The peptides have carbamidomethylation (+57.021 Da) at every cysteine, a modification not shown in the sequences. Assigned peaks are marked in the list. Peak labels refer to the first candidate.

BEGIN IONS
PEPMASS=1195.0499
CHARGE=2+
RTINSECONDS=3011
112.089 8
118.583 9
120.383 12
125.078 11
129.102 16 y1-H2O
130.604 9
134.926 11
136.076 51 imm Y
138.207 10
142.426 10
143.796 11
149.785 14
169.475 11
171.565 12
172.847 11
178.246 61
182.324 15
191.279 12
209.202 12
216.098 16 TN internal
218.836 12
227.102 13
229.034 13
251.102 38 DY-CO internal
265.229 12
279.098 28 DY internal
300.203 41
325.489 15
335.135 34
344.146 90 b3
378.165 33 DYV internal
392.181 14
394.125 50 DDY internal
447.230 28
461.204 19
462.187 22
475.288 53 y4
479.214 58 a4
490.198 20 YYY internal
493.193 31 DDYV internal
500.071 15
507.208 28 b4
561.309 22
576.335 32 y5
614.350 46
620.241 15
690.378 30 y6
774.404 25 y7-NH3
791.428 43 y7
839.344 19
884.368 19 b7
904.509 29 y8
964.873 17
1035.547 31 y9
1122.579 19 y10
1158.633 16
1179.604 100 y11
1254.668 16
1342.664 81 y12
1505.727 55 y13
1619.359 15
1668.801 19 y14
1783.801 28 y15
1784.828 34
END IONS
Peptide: LDDYVDYYYGSMLTNTSQIK (confidence 99%)
Modified residues: none | Formula: C107H157N23O37S | Theoretical neutral mass: 2388.0831 Da | Share of listed intensity explained: 60% | Neutral mass: 2388.085 Da | Residues whose order the peaks leave open: L1-D3, S17-K20

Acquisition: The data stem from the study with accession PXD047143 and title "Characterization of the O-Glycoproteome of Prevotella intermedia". Species: Prevotella intermedia ATCC 25611 = DSM 20706. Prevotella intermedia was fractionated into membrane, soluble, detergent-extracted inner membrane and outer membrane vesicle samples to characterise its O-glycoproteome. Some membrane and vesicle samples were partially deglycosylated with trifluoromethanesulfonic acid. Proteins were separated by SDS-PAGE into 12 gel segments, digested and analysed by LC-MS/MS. Conditions of this sample: strain: ATCC 25611. Enzyme: trypsin. The instrument in this experiment was Orbitrap Fusion Lumos; ions were fragmented by HCD.